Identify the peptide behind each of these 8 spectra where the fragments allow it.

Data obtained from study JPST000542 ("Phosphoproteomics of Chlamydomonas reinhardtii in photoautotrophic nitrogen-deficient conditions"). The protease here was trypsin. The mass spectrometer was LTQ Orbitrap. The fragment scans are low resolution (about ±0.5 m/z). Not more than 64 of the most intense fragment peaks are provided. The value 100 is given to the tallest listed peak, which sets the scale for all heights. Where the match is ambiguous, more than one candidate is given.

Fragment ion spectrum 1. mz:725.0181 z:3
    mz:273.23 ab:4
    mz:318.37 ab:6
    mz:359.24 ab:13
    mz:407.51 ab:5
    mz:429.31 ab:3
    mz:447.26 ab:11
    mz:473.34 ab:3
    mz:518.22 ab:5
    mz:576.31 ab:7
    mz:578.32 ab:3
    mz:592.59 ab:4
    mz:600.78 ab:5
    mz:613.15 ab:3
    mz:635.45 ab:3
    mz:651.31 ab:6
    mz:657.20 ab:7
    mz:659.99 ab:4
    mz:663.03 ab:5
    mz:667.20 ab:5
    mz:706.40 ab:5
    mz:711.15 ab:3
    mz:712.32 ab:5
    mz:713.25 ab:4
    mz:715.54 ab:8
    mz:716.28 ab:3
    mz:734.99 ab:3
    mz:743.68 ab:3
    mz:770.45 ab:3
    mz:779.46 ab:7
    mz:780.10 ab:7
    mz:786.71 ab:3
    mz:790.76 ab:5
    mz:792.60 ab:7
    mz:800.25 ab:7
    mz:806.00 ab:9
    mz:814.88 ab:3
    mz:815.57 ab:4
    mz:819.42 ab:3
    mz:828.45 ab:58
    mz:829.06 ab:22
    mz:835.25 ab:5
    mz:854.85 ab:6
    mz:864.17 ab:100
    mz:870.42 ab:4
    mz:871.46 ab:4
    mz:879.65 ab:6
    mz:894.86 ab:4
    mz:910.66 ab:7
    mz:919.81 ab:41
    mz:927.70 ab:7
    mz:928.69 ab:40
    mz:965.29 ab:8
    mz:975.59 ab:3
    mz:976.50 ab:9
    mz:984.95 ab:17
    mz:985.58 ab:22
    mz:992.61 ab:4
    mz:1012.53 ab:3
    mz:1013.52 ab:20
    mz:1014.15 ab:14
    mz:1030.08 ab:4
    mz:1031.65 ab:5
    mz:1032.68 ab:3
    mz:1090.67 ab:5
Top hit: FGLEAGLLTALTS(+79.97)KDEGGEGK, probability 0.60; or FGLEAGLLTALT(+79.97)SKDEGGEGK, probability 0.35; or FGLEAGLLT(+79.97)ALTSKDEGGEGK, probability 0.05
The site of the modification is ambiguous.
Peak assignments for the first candidate: {"576.31": "y(6)+", "819.42": "y(8)+", "600.78": "y(11)++", "828.45": "y(16)++", "928.69": "y(18)++", "984.95": "y(19)++", "1013.52": "y(20)++", "518.22": "b(5)+", "779.46": "y(16)-H3PO4++", "879.65": "y(18)-H3PO4++", "447.26": "y(5)+ or b(4)+", "864.17": "y(17)++ or b(16)++"}

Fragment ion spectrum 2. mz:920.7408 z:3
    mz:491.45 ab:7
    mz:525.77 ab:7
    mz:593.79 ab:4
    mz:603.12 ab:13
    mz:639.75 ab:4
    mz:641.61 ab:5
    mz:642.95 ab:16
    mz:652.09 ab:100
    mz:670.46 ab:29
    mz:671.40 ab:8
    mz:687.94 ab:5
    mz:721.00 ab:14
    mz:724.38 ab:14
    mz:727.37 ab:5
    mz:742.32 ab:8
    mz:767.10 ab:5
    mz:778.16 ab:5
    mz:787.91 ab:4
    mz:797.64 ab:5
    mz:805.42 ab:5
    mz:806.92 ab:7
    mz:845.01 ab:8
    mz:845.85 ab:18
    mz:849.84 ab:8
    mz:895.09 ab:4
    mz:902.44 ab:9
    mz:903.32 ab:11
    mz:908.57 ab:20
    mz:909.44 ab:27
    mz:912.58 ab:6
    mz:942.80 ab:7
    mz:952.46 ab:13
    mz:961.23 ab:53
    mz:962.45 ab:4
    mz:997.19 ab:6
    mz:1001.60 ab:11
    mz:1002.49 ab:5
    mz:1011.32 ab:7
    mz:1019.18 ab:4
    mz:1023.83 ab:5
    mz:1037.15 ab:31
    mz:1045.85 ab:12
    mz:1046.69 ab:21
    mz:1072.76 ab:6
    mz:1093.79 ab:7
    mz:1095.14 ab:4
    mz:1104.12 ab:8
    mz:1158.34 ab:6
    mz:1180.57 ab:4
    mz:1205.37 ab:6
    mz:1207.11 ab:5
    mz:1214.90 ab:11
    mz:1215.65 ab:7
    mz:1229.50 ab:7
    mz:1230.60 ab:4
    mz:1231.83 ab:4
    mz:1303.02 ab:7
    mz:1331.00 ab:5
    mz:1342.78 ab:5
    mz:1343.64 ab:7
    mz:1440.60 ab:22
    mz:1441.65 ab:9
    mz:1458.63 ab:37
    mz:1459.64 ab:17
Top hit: SSDS(+79.97)GNLVSGSSATGAPGS(+79.97)PTLPAAVNAK, probability 0.25; or SS(+79.97)DSGNLVSGSSATGAPGS(+79.97)PTLPAAVNAK, probability 0.25; or S(+79.97)SDSGNLVSGSSATGAPGS(+79.97)PTLPAAVNAK, probability 0.25; or none of these, probability 0.25
The site of the modification is ambiguous.
Peak assignments for the first candidate: {"670.46": "y(7)+", "491.45": "y(10)++", "652.09": "y(13)++", "845.85": "y(18)++", "961.23": "y(21)++", "1158.34": "b(12)+", "1229.50": "b(13)+", "1458.63": "b(16)+", "806.92": "b(18)++", "1214.90": "b(26)++", "525.77": "y(11)-H3PO4++", "908.57": "y(20)-H2O++", "1001.60": "y(22)-H2O++", "742.32": "b(8)-H3PO4+", "1440.60": "b(16)-H2O+", "721.00": "b(16)-H2O++", "997.19": "b(22)-H3PO4++", "1037.15": "b(22)-H2O++", "603.12": "y(13)-H3PO4++ or y(12)++", "1045.85": "b(22)++ or b(23)-H3PO4++", "671.40": "y(7)+ isotope", "1230.60": "b(13)+ isotope", "1441.65": "b(16)-H2O+ isotope", "1459.64": "b(16)+ isotope"}

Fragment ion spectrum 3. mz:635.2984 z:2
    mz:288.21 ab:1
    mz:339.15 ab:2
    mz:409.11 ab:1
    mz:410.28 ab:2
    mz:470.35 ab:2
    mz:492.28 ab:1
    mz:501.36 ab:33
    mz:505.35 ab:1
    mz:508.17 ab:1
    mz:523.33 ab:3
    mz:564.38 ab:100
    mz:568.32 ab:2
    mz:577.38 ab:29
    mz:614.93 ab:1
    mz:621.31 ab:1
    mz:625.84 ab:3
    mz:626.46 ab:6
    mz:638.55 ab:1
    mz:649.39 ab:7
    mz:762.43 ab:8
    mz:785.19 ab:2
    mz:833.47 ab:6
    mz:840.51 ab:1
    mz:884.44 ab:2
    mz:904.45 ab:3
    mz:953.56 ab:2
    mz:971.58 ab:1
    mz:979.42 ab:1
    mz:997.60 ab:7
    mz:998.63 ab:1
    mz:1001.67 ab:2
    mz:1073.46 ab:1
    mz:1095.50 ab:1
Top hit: ST(+79.97)PAALDM(+15.99)VLR, probability 0.50; or S(+79.97)TPAALDM(+15.99)VLR, probability 0.45
The site of the modification is ambiguous.
Peak assignments for the first candidate: {"288.21": "y(2)+", "649.39": "y(5)+", "762.43": "y(6)+", "833.47": "y(7)+", "904.45": "y(8)+", "501.36": "y(9)++", "508.17": "b(5)+", "621.31": "b(6)+", "1095.50": "b(10)+", "339.15": "b(4)-H3PO4+", "410.28": "b(5)-H3PO4+", "523.33": "b(6)-H3PO4+", "884.44": "b(9)-H3PO4+", "997.60": "b(10)-H3PO4+", "626.46": "parent-H2O++", "998.63": "b(10)-H3PO4+ isotope"}

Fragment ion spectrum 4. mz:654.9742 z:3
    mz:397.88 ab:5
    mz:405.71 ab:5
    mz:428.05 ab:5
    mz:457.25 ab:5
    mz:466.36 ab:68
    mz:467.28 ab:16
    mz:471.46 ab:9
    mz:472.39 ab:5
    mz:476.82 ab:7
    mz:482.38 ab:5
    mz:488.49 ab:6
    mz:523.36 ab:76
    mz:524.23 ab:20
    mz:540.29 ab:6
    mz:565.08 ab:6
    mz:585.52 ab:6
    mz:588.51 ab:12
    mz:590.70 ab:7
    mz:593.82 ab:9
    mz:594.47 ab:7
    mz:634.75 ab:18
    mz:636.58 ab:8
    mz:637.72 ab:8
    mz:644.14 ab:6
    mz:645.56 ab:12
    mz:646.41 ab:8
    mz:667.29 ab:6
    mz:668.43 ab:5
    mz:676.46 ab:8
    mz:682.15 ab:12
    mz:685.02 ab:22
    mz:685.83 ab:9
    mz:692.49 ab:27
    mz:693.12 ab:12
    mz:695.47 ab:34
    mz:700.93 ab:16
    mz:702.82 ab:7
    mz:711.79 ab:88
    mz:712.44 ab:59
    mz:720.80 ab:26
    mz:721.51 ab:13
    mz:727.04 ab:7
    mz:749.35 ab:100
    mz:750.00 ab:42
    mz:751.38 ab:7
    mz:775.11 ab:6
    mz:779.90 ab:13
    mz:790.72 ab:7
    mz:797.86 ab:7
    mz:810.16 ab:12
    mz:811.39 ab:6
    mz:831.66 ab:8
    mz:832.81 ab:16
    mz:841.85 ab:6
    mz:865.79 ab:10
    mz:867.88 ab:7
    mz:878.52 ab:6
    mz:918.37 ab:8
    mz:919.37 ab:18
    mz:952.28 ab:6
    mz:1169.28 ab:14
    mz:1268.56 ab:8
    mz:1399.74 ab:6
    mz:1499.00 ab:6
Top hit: APLFT(+79.97)GGSGDWVTAGPPPR, probability 0.50; or APLFTGGS(+79.97)GDWVTAGPPPR, probability 0.50
The site of the modification is ambiguous.
Peak assignments for the first candidate: {"466.36": "y(4)+", "523.36": "y(5)+", "594.47": "y(6)+", "695.47": "y(7)+", "397.88": "y(8)++", "667.29": "b(6)+", "1169.28": "b(11)+", "585.52": "b(11)++", "1268.56": "b(12)+", "634.75": "b(12)++", "720.80": "b(14)++", "749.35": "b(15)++", "636.58": "b(13)-H3PO4++", "676.46": "b(13)-H2O++", "711.79": "b(14)-H2O++", "1399.74": "b(15)-H3PO4+", "467.28": "y(4)+ isotope", "524.23": "y(5)+ isotope"}

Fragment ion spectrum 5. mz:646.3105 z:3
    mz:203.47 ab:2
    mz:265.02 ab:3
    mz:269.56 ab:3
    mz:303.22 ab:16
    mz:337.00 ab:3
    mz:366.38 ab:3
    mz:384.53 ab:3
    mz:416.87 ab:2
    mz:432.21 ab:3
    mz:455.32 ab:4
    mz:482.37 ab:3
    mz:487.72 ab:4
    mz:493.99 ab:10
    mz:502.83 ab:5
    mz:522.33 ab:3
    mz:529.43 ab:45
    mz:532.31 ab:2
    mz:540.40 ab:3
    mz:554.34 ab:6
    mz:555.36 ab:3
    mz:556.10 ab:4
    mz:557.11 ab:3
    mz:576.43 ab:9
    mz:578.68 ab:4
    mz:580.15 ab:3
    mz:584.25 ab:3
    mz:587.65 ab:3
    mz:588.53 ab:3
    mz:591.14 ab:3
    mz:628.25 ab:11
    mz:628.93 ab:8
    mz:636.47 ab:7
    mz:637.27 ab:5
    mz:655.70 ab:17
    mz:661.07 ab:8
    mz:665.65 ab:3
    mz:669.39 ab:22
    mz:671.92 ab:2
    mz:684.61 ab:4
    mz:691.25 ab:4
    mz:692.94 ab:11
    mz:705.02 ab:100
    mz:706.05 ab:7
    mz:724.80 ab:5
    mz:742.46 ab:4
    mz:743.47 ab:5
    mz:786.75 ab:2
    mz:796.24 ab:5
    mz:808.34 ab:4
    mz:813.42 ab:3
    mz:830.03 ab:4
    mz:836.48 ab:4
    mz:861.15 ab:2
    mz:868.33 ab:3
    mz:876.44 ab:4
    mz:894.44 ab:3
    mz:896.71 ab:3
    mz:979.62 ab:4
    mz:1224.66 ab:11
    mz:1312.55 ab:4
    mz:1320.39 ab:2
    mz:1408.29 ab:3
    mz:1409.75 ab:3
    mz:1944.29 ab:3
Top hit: S(+79.97)GSLQIDLGC(+57.02)LLAPEQR, probability 0.55; or SGS(+79.97)LQIDLGC(+57.02)LLAPEQR, probability 0.45
The site of the modification is ambiguous.
Peak assignments for the first candidate: {"303.22": "y(2)+", "432.21": "y(3)+", "529.43": "y(4)+", "493.99": "y(8)++", "522.33": "y(9)++", "636.47": "y(11)++", "692.94": "y(12)++", "813.42": "y(14)++", "894.44": "b(8)+", "1224.66": "b(11)+", "669.39": "b(12)++", "705.02": "b(13)++", "628.25": "y(11)-NH3++", "455.32": "b(5)-H3PO4+", "655.70": "b(13)-H3PO4++"}

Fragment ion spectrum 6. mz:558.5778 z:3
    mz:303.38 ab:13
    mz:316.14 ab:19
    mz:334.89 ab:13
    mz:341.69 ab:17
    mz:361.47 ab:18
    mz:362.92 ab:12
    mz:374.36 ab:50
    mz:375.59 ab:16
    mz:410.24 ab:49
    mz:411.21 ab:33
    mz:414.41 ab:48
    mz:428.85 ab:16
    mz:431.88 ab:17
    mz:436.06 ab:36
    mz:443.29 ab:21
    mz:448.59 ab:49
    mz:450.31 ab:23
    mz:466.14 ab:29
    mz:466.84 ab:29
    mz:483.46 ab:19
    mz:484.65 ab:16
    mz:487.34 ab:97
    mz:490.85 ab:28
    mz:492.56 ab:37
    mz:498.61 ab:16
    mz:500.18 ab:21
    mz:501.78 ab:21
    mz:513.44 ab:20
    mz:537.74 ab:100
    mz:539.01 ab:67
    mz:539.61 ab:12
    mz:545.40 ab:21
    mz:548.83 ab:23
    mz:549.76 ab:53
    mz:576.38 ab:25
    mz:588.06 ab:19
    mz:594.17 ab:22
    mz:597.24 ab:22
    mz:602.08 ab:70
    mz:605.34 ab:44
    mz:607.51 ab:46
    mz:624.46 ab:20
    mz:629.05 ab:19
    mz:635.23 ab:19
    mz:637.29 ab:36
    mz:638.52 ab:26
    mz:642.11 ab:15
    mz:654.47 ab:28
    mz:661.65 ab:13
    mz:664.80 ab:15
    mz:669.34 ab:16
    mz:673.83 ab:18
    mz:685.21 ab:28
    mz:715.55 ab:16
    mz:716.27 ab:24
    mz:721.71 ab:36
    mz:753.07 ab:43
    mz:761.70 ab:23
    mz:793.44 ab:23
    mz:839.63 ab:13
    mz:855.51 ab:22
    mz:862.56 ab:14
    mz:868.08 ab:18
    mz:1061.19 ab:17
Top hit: AGSM(+15.99)HGSAS(+79.97)APHLAAGR, probability 0.75; or AGSM(+15.99)HGS(+79.97)ASAPHLAAGR, probability 0.25
The site of the modification is ambiguous.
Peak assignments for the first candidate: {"303.38": "y(3)+", "374.36": "y(4)+", "487.34": "y(5)+", "624.46": "y(6)+", "361.47": "y(7)++", "588.06": "y(12)++", "500.18": "b(5)+", "715.55": "b(8)+", "539.01": "y(12)-H3PO4++", "753.07": "y(16)-H3PO4++", "855.51": "b(10)-H3PO4+", "545.40": "b(12)-H3PO4++", "602.08": "b(13)-H3PO4++", "637.29": "b(14)-H3PO4++", "607.51": "y(13)-H3PO4++ or y(6)-NH3+", "721.71": "y(7)+ or b(15)++"}

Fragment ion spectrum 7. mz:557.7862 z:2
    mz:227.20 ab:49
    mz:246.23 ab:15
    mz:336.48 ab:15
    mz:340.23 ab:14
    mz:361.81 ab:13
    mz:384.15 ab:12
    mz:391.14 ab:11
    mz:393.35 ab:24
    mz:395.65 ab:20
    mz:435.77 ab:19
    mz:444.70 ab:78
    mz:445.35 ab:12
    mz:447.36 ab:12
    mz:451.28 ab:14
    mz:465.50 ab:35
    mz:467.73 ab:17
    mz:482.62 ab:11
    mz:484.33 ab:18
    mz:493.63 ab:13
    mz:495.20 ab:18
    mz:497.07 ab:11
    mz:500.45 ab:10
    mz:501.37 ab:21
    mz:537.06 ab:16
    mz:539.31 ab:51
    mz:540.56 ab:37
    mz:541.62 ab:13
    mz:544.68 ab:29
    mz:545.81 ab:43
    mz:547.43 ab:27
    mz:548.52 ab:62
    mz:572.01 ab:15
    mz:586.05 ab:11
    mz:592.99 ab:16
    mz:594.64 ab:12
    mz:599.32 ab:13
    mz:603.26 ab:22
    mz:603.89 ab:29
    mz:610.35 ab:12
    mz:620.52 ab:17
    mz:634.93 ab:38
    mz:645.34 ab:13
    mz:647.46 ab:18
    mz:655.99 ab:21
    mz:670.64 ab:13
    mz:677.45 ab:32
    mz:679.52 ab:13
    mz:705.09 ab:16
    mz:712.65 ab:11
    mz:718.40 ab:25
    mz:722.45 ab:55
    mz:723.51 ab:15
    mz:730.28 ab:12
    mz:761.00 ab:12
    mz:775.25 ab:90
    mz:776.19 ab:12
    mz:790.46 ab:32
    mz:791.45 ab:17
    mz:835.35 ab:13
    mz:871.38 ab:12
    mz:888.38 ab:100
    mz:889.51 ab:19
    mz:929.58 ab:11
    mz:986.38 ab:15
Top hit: ILLGSAS(+79.97)FAR, probability 0.75; or ILLGS(+79.97)ASFAR, probability 0.20
The site of the modification is ambiguous.
Peak assignments for the first candidate: {"246.23": "y(2)+", "393.35": "y(3)+", "718.40": "y(6)+", "775.25": "y(7)+", "888.38": "y(8)+", "444.70": "y(8)++", "501.37": "y(9)++", "227.20": "b(2)+", "340.23": "b(3)+", "484.33": "b(5)+", "722.45": "b(7)+", "677.45": "y(7)-H3PO4+", "790.46": "y(8)-H3PO4+", "548.52": "parent-H2O++", "723.51": "b(7)+ isotope", "776.19": "y(7)+ isotope", "791.45": "y(8)-H3PO4+ isotope", "889.51": "y(8)+ isotope"}

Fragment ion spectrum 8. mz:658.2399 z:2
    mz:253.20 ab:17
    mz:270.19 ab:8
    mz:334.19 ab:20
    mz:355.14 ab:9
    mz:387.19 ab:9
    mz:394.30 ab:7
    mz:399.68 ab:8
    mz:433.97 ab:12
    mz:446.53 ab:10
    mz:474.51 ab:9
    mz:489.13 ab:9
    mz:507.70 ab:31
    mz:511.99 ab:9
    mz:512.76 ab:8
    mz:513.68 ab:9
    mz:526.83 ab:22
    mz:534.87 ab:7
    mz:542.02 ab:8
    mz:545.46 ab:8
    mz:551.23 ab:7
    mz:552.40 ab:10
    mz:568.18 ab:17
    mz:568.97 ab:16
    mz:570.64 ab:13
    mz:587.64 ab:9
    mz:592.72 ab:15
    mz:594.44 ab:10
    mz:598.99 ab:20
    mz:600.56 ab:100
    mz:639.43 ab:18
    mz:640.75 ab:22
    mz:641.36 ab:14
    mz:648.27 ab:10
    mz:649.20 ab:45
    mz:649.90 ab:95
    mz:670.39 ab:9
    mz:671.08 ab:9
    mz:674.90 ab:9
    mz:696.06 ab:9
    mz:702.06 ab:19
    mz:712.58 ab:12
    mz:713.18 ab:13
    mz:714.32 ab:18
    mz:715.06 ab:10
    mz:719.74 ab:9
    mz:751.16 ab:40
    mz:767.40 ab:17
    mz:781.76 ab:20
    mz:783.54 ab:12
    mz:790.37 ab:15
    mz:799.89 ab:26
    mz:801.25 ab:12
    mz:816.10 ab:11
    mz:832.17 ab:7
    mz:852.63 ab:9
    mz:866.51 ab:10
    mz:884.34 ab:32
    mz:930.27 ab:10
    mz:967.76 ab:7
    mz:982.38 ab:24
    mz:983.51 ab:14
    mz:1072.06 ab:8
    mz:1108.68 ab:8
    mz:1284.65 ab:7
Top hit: WM(+15.99)T(+79.97)YSM(+15.99)QEK, probability 0.80; or WM(+15.99)TYS(+79.97)M(+15.99)QEK, probability 0.05
The site of the modification is ambiguous.
Peak assignments for the first candidate: {"551.23": "y(4)+", "801.25": "y(6)+", "982.38": "y(7)+", "334.19": "b(2)+", "387.19": "y(3)-NH3+", "884.34": "y(7)-H3PO4+", "649.20": "parent-H2O++", "983.51": "y(7)+ isotope"}